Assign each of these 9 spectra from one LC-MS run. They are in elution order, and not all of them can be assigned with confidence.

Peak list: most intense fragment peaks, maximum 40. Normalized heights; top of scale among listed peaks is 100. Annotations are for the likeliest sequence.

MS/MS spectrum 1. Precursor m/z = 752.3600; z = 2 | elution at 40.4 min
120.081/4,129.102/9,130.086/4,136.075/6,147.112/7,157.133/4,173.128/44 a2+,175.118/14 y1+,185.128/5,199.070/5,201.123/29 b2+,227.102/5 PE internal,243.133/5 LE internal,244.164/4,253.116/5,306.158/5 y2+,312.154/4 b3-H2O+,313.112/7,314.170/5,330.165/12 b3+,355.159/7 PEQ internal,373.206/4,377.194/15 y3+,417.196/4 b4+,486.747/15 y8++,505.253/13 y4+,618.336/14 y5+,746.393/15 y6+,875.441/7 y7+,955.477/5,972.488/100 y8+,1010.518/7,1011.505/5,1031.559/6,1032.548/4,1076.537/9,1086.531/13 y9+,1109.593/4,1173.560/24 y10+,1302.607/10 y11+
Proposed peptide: SLESNPEQLQAMR via the M+1 peak
P(correct): 0.90
Theoretical neutral mass: 1501.7195 Da | Protein's organism: Homo sapiens

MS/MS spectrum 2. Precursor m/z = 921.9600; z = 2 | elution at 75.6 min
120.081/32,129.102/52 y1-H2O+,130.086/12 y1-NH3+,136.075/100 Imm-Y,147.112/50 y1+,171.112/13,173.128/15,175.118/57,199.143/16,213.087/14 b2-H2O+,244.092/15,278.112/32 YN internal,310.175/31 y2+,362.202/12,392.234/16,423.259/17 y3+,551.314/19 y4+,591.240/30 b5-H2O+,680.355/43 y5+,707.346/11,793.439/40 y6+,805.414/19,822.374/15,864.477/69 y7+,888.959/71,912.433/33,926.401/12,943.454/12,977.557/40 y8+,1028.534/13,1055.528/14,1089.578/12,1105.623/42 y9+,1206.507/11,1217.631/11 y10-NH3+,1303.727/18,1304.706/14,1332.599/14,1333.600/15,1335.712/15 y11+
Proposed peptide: ETYNTQ(deam)QLALEQLYK
P(correct): 0.85
Runners-up: ETYNTQQ(deam)LALEQLYK (confidence 0.05)
The peaks do not settle the modification site.
Theoretical neutral mass: 1841.9047 Da | Protein's organism: Homo sapiens

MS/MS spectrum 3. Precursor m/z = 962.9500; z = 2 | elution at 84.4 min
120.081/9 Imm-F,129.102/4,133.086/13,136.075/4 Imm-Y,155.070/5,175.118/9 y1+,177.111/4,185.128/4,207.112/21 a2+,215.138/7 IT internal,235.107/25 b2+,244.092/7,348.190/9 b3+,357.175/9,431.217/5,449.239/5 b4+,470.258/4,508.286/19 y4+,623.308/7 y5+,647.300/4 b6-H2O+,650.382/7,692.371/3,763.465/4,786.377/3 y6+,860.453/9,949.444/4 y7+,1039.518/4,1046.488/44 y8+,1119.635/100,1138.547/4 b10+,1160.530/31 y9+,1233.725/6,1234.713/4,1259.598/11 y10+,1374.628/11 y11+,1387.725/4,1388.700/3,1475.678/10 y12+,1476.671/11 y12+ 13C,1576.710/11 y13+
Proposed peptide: SFITTDVNPYYDSFVR via the M+1 peak
P(correct): 0.90
Theoretical neutral mass: 1922.9050 Da | Protein's organism: Homo sapiens

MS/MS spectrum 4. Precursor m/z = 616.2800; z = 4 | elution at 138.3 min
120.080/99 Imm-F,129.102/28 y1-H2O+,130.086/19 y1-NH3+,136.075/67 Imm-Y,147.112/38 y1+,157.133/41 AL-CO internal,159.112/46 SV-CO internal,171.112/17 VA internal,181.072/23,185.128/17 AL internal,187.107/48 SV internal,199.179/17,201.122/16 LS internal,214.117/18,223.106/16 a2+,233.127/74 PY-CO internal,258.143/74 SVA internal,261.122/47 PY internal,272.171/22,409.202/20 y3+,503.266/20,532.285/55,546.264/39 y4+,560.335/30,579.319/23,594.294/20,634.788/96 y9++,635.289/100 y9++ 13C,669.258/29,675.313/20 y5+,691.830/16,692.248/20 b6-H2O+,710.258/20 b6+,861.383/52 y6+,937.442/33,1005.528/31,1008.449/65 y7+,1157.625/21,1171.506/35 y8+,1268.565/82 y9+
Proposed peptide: YSNEDTLSVALPYFWEHFDK via the M+1 peak
P(correct): 0.75
Runners-up: YSN(deam)EDTLSVALPYFWEHFDK (confidence 0.15)
Either deamidation, or the instrument picked a heavier isotope.
Protein's organism: Homo sapiens

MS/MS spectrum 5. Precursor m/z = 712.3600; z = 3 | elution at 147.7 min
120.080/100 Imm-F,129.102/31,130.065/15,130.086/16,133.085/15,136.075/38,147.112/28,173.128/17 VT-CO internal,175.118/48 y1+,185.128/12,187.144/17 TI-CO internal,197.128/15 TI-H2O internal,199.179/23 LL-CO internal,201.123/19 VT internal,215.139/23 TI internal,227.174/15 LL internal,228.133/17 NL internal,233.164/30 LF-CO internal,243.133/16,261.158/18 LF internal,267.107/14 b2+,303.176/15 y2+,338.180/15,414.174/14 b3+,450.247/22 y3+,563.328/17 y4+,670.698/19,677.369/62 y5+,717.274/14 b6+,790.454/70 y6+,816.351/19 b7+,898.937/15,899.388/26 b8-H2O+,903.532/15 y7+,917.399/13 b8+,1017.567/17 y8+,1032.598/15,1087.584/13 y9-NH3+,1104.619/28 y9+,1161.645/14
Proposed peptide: EHFSSEVTISNLLNLFQR via the M+1 peak
P(correct): 0.70
Runners-up: EHFSSEVTISN(deam)LLNLFQR (confidence 0.20)
Either deamidation, or the instrument picked a heavier isotope.
Protein's organism: Homo sapiens

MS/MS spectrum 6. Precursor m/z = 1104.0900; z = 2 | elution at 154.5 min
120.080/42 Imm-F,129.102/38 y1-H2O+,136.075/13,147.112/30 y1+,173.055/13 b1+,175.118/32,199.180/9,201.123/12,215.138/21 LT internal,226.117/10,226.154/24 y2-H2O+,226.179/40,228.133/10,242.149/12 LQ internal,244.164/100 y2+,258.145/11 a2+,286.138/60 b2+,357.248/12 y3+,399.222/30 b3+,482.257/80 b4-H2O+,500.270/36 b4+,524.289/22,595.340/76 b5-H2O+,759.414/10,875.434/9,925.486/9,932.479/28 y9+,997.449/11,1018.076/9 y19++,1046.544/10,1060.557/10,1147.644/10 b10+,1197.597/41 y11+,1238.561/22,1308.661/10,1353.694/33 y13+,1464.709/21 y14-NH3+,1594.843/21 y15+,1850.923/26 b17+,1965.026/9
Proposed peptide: (carb)-EILTLLQGVHQGAGFQDIPK
P(correct): 0.99
Theoretical neutral mass: 2206.1746 Da | Protein's organism: Homo sapiens

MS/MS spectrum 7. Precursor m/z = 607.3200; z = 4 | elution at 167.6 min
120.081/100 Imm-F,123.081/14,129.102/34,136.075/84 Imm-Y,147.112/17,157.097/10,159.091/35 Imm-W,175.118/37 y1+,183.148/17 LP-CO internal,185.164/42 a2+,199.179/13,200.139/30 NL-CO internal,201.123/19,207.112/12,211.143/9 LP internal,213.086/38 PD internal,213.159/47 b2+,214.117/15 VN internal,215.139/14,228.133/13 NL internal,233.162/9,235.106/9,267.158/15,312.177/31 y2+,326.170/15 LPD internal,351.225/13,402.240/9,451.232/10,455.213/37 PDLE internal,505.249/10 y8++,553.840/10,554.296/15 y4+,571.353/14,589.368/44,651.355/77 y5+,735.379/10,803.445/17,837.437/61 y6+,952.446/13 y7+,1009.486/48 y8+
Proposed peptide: VLLPDLEFYVNLGDWPLEHR via the M+1 peak
P(correct): 0.90
Theoretical neutral mass: 2424.2478 Da | Protein's organism: Homo sapiens

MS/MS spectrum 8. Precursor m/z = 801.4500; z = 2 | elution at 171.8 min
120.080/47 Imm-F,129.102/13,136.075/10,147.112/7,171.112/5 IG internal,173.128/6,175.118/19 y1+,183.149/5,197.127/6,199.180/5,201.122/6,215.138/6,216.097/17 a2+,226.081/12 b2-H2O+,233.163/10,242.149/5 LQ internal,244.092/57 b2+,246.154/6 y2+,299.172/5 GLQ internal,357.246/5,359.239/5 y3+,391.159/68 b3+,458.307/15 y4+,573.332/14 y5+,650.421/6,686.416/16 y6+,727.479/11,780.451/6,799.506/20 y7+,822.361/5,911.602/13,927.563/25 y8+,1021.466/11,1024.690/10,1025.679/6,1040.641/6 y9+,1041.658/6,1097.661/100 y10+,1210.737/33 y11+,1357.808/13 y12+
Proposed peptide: NEFIGLQLLDVLAR via the M+1 peak
P(correct): 0.90
Theoretical neutral mass: 1599.8984 Da | Protein's organism: Homo sapiens

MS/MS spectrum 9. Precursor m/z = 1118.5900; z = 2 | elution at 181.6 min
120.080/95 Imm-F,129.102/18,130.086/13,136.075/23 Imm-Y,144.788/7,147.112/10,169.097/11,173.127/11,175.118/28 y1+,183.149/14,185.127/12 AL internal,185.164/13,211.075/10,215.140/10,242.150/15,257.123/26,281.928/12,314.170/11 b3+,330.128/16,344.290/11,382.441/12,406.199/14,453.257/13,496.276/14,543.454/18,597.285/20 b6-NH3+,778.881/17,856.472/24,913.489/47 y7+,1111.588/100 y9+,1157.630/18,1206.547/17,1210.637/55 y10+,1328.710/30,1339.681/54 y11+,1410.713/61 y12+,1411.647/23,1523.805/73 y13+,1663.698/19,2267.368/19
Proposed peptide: EALAQTVLAEVPTQ(deam)LVSYFR
P(correct): 0.90
Theoretical neutral mass: 2235.1787 Da | Protein's organism: Homo sapiens

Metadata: Source organism: Homo sapiens. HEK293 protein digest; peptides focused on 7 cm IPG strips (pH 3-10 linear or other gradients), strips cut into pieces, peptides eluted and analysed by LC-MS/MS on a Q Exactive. Conditions of this sample: run type: fraction series; strain: HEK293; material: cells; dose: 1 mg peptide; fraction: 02. The peptides come from proteins digested with trypsin. Precursors were fragmented using HCD.